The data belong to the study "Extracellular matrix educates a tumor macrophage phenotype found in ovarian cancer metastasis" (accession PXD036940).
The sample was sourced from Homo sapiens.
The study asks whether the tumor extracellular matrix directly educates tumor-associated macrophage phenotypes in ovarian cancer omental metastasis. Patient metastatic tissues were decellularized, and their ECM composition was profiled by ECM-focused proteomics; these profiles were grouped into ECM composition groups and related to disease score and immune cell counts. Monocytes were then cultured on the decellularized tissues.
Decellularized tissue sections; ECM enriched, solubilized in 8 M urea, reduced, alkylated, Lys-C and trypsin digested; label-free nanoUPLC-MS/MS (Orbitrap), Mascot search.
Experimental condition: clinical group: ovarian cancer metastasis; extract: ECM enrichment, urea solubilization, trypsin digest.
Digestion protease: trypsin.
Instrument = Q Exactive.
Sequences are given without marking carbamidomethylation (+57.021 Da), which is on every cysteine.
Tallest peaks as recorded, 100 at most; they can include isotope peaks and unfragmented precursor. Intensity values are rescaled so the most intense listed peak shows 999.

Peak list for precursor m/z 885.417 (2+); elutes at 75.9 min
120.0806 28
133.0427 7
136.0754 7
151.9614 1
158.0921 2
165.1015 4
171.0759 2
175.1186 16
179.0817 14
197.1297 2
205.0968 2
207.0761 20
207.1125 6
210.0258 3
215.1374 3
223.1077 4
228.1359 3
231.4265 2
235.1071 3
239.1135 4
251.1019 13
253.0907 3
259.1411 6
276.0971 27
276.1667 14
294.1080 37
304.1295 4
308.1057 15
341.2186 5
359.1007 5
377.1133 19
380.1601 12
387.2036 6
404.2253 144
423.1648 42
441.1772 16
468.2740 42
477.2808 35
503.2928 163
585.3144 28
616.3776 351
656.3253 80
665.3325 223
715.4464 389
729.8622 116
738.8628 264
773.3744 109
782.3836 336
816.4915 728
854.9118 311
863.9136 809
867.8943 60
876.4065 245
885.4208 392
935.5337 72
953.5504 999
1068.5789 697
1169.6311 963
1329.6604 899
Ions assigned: imm. F (120.0806), imm. C(cam) (133.0427), imm. Y (136.0754), y1-NH3 (158.0921), y1 (175.1186), a1 (179.0817), b1 (207.0761), int SF-CO (207.1125), int VQ (228.1359), int SF (235.1071), int HT (239.1135), int DH (253.0907), y2-NH3 (259.1411), b2-H2O (276.0971), y2 (276.1667), b2 (294.1080), int FC (308.1057), int LVQ (341.2186), int CTD-H2O (359.1007), int CTD (377.1133), y3 (404.2253), b3-H2O (423.1648), b3 (441.1772), y8-H2O 2+ (468.2740), y8 2+ (477.2808), y4 (503.2928), y10 2+ (585.3144), y5 (616.3776), y11-H2O 2+ (656.3253), y11 2+ (665.3325), y6 (715.4464), y12-H2O 2+ (729.8622), y12 2+ (738.8628), y13-H2O 2+ (773.3744), y13 2+ (782.3836), y7 (816.4915), precursor-H2O 2+ (876.4065), precursor 2+ (885.4208), y8-H2O (935.5337), y8 (953.5504), y9 (1068.5789), y10 (1169.6311), y11 (1329.6604)
Potential peptides: {"[Carbamyl]-YSFCTDHTVLVQTR": "probable, 90%"}
Mods: carbamylation on the N-terminus
Molecular formula: C76H116N22O25S
Matched intensity: 86%
Backbone bonds with an ion: 13 of 13
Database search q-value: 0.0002
Source protein: Fibronectin (FN1, P02751)
Protein positions: 398-411
Taxon: Homo sapiens
Precursor neutral mass: 1768.819 Da
Order not fixed by the main ion series: none